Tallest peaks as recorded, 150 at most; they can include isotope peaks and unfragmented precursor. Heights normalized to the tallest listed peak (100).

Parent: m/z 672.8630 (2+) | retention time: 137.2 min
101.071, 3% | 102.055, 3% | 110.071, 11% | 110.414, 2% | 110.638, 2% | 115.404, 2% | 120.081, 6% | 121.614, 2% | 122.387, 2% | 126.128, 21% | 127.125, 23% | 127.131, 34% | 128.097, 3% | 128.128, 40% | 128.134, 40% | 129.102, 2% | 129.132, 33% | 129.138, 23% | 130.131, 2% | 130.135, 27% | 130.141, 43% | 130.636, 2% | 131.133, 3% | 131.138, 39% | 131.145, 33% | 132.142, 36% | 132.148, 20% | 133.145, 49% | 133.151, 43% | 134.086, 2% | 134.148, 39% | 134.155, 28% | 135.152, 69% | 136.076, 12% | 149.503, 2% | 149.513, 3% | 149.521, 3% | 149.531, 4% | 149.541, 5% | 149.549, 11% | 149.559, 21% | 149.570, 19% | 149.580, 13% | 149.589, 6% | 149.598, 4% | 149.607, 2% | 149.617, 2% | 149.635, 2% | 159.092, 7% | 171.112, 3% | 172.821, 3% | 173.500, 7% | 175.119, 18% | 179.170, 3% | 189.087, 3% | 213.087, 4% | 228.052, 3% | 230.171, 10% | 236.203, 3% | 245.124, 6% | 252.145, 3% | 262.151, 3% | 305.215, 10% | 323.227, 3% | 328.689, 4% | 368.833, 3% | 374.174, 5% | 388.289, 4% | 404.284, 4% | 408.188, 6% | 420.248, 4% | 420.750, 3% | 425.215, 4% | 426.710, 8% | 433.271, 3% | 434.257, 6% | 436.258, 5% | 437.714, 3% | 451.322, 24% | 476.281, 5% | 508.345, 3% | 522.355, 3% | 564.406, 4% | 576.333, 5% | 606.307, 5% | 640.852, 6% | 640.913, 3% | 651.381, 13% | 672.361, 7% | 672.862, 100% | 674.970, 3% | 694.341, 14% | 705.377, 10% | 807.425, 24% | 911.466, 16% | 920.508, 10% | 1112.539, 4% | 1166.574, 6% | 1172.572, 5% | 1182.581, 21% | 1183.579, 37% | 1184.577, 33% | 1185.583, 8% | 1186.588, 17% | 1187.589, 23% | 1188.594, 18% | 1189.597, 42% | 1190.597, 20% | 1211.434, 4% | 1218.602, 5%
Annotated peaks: 175.119 -> y1, 262.151 -> y2, 425.215 -> y3, 651.381 -> y5, 911.466 -> y7, 434.257 -> b1, 694.341 -> b3, 807.425 -> b4, 920.508 -> b5, 245.124 -> y2-17, 408.188 -> y3-17, 672.862 -> prec^2, 374.174 -> int. MEL, 102.055 -> imm E, 136.076 -> imm Y, 305.215 -> cleaved tag, 126.128 -> reporter, 127.125 -> reporter, 127.131 -> reporter, 128.128 -> reporter, 128.134 -> reporter, 129.132 -> reporter, 129.138 -> reporter, 130.131 -> reporter, 130.135 -> reporter, 130.141 -> reporter, 131.133 -> reporter, 131.138 -> reporter, 131.145 -> reporter, 132.142 -> reporter, 132.148 -> reporter, 133.145 -> reporter, 133.151 -> reporter, 134.148 -> reporter, 134.155 -> reporter, 135.152 -> reporter
Best match: [TMTpro]-EMELIYSR
Assignment confidence: 99%
PTMs: a TMTpro tag on the N-terminus | Molecular formula: C53[13C]7H98N12[15N]2O18S | Mass error: +2.6 ppm | Cleavages seen: 6 of 7 | Protein match: Major vault protein (Mvp, Q9EQK5) | Location: 767-774 | Precursor neutral mass: 1343.711 Da

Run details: organism=Mus musculus. The study tests whether the microbial metabolite imidazole propionate (ImP) drives atherosclerosis through the imidazoline-1 receptor in myeloid cells. Mouse bone marrow-derived macrophages and embryonic fibroblasts were treated in vitro with or without ImP (10 µM), with or without the receptor antagonist AGN192403, for 3 h, then analysed by proteomics and phosphoproteomics. Digestion: trypsin. Fragment spectra were generated by HCD and measured on Orbitrap Fusion.